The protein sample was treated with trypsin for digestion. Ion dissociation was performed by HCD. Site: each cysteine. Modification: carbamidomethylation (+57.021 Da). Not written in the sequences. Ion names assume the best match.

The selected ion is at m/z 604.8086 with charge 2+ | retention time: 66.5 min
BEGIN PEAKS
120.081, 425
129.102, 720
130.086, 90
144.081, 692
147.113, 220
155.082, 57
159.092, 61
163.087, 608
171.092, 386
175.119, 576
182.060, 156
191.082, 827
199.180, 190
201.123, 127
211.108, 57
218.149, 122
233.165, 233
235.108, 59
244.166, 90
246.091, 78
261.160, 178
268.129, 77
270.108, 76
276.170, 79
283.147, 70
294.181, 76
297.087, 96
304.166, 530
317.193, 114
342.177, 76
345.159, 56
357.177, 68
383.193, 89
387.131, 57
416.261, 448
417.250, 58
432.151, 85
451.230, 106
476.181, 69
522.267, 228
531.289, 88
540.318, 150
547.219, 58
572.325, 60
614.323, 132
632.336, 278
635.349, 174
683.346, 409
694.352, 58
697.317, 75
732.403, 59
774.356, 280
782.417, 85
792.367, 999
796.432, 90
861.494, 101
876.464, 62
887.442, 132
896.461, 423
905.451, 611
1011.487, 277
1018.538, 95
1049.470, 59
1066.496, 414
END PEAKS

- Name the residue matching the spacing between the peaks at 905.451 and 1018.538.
  Observed difference: 113.087. Matching residue: leucine or isoleucine (L/I). Residue mass: 113.084.

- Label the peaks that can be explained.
  y7 = 792.367, b1 = 191.082, y8 = 905.451, a1 = 163.087, y1 = 175.119, b2 = 304.166, y4 = 416.261, immonium F = 120.081, y7-H2O = 774.356, y6 = 632.336, y8-H2O = 887.442, y6-H2O = 614.323, y3 = 317.193, y9 = 1018.538, y5 = 531.289, a2 = 276.170, int. CTDV = 476.181, int. DVAA = 357.177, b3 = 417.250

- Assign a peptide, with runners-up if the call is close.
  (carb)-FLICTDVAAR, probability 0.99